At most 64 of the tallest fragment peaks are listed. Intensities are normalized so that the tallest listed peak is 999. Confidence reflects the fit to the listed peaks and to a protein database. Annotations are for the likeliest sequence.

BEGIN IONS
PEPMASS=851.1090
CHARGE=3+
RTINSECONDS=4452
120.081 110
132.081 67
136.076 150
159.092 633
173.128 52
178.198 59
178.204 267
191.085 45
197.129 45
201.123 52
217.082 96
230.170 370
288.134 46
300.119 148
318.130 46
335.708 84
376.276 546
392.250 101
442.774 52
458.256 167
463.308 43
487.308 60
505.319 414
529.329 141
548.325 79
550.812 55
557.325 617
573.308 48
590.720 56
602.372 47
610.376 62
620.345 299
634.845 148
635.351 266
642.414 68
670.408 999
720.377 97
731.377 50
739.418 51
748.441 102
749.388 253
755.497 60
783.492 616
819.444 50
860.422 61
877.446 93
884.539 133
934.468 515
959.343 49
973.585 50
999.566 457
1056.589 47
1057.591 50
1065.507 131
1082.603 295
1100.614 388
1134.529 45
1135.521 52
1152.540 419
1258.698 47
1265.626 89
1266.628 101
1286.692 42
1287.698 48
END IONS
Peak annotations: 376.276 -> y1 | 505.319 -> y2 | 620.345 -> y3 | 749.388 -> y4 | 877.446 -> y5 | 934.468 -> y6 | 1065.507 -> y7 | 1152.540 -> y8 | 1265.626 -> y9 | 458.256 -> b3 | 557.325 -> b4 | 670.408 -> b5 | 783.492 -> b6 | 884.539 -> b7 | 999.566 -> b8 | 1100.614 -> b9 | 1286.692 -> b10 | 487.308 -> y2-18 | 731.377 -> y4-18 | 860.422 -> y5-17 | 1134.529 -> y8-18 | 1135.521 -> y8-17 | 1082.603 -> b9-18 | 529.329 -> a4 | 642.414 -> a5 | 755.497 -> a6 | 1258.698 -> a10 | 173.128 -> IS-28 internal | 201.123 -> IS internal | 217.082 -> TD internal | 288.134 -> TW internal | 300.119 -> TDT-18 internal | 318.130 -> TDT internal | 159.092 -> Imm-W | 230.170 -> tag ion | 1266.628 -> y9 isotope | 1287.698 -> b10 isotope
Interpretation: [TMT6plex]-GGNVLITDTWISMGQEDEK[TMT6plex]
Estimated confidence: 0.99
Modifications: a TMT 6/10/11-plex tag on the N-terminus and a TMT 6/10/11-plex tag on K19 | Elemental formula: C105[13C]8H181N25[15N]2O37S | Calculated monoisotopic mass: 2550.3041 Da | Precursor error: +0.4 ppm | Protein: Ornithine transcarbamylase, mitochondrial (Otc, P11725) | Location: 256-274 | Organism: Mus musculus | Observed mass: 2550.305 Da | Residues whose order the peaks leave open: G1-N3

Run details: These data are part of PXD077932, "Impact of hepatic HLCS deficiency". This sample is of Mus musculus origin. Recorded for this sample: run type: fraction series; material: liver; genotype: Hlcs floxed; time: 24 h fasted; tmt mix: eGFP-injected control and iCre-injected Hlcs liver knockout; fraction: 3. Peptides were generated by digestion with trypsin. Fragmentation was carried out by HCD, with Orbitrap Fusion Lumos as the instrument.